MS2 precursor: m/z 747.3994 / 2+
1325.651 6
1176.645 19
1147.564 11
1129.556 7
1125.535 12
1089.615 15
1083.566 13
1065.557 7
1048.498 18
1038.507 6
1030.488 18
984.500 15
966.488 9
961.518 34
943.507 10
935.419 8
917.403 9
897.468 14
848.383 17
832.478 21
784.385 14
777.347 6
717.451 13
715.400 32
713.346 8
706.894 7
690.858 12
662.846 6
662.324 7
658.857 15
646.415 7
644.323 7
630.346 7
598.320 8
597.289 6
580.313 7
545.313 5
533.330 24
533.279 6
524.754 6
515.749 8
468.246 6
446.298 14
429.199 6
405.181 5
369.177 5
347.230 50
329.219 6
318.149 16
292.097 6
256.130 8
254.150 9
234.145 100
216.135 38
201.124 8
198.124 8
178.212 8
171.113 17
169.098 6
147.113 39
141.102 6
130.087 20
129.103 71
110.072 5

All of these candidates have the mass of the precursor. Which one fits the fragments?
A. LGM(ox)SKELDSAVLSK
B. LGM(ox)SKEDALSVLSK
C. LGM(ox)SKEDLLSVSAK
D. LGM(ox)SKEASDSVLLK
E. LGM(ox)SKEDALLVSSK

Option B. Matches among the b and y ions: 18 for A, 23 for B, 14 for C, 13 for D and 18 for E.

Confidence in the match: near certain
Assigned peaks: 147.113 [y1]; 234.145 [y2]; 347.230 [y3]; 446.298 [y4]; 533.330 [y5]; 646.415 [y6]; 717.451 [y7]; 832.478 [y8]; 961.518 [y9]; 1089.615 [y10]; 545.313 [y10^2]; 1176.645 [y11]; 690.858 [y13^2]; 171.113 [b2]; 318.149 [b3]; 405.181 [b4]; 533.279 [b5]; 662.324 [b6]; 777.347 [b7]; 848.383 [b8]; 1048.498 [b10]; 524.754 [b10^2]; 1147.564 [b11]; 129.103 [y1-H2O]; 130.087 [y1-NH3]; 216.135 [y2-H2O]; 329.219 [y3-H2O]; 943.507 [y9-H2O]; 580.313 [y11-NH3^2]; 658.857 [y13-CH4SO^2]; 254.150 [b3-CH4SO]; 598.320 [b6-CH4SO]; 713.346 [b7-CH4SO]; 784.385 [b8-CH4SO]; 897.468 [b9-CH4SO]; 984.500 [b10-CH4SO]; 1030.488 [b10-H2O]; 515.749 [b10-H2O^2]; 1083.566 [b11-CH4SO]; 1129.556 [b11-H2O]; 715.400 [precursor-CH4SO^2]; 201.124 [int(LS)]; 292.097 [int(GM(ox)S)]; 429.199 [int(EDAL)]